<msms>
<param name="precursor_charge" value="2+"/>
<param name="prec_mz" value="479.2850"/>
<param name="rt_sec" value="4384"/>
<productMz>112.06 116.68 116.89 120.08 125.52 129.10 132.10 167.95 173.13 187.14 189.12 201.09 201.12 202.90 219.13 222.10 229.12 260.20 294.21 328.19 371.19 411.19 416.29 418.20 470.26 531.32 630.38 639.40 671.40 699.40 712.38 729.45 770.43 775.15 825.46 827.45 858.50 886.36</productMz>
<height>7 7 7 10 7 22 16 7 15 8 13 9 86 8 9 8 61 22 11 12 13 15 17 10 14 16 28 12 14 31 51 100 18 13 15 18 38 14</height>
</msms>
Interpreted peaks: 132.10 is y_1 +L | 260.20 is y_2 +K | 416.29 is y_4 +GV | 531.32 is y_5 +D | 630.38 is y_6 +V | 729.45 is y_7 +V | 858.50 is y_8 +E | 229.12 is b_2 +VE | 328.19 is b_3 +V | 201.12 is a_2 | 371.19 is internal VVDG
Suggested sequence: VEVVDGVKL (near certain)
Chemical formula: C43H76N10O14 | Bonds covered: 7 of 8 | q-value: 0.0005 | Organism: Homo sapiens | Order not shown by the fragments: G6-V7

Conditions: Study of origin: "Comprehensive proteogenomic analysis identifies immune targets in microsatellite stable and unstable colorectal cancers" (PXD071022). The sample originates from Homo sapiens. Sample conditions: material: primary tumor tissue (colon); clinical group: colorectal adenocarcinoma; extract: HLA class I peptides (W6/32 immunoprecipitation). Data were acquired on peptides that had not been treated with a protease. Spectra from Orbitrap Ascend.